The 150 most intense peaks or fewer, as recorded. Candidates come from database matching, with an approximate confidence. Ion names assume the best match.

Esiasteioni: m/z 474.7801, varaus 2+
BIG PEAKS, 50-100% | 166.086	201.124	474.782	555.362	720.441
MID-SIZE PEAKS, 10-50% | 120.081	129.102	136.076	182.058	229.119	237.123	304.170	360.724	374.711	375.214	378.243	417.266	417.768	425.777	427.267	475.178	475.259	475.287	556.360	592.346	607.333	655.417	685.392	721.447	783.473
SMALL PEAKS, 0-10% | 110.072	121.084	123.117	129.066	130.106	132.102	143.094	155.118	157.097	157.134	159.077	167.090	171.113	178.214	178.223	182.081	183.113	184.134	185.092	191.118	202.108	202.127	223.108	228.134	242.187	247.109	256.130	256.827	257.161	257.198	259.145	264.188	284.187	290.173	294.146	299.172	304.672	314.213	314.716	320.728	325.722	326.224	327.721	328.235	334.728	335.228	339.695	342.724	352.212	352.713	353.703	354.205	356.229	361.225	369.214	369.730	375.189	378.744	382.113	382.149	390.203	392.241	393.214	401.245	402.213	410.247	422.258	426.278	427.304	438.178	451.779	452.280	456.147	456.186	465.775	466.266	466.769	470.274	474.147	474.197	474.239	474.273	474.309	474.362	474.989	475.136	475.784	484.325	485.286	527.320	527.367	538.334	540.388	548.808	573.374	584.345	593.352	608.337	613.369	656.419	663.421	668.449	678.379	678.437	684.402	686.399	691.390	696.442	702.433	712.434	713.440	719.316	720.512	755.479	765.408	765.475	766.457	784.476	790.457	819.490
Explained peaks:
  120.081 immonium F
  121.084 immonium F iso1
  129.066 internal GA
  129.102 internal VG-CO
  130.106 internal VG-CO iso1
  157.097 internal VG
  166.086 y1
  167.090 y1 iso1
  171.113 internal AV
  201.124 a2
  202.127 a2 iso1
  228.134 internal AVG
  229.119 b2
  237.123 y2
  242.187 internal IK
  257.198 internal KK
  294.146 y3
  299.172 internal AVGA
  328.235 internal KKA
  352.212 y7-NH3^2
  352.713 y7-NH3^2 iso1
  356.229 internal KAVG
  360.724 y7^2
  361.225 y7^2 iso1
  392.241 b8^2
  393.214 y4
  417.266 y8^2
  417.768 y8^2 iso1
  427.304 internal KKAV
  465.775 p-H2O^2
  466.266 p-NH3^2
  466.769 p-NH3^2 iso1
  474.782 p^2
  538.334 b5-H2O
  592.346 y6
  593.352 y6 iso1
  655.417 b6
  656.419 b6 iso1
  712.434 b7
  713.440 b7 iso1
  720.441 y7
  721.447 y7 iso1
  755.479 a8
  783.473 b8
  784.476 b8 iso1
Best candidate: DIKKAVGAF
How sure: 0.99
Modifications: none
Chemical formula: C44H73N11O12
Calculated mass: 947.5440 Da
Mass error: +1.7 ppm
Intensity explained: 52%
Bond coverage: 7 of 8
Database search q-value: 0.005
Source protein: Parvalbumin alpha (PVALB, P20472)
Location: 11-19
Stretches of unproven order: K4-A5

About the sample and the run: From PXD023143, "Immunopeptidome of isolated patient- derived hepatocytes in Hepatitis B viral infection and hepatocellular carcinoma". organism=Homo sapiens. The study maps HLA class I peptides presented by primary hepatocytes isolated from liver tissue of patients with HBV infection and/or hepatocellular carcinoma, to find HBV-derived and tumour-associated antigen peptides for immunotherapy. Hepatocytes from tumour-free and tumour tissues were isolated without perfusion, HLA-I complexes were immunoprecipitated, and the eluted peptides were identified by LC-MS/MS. Sample conditions: extract: HLA-I bound peptides (immunoprecipitation). Undigested sample; no protease applied. The spectra come from Orbitrap Fusion Lumos, and fragmentation was by HCD.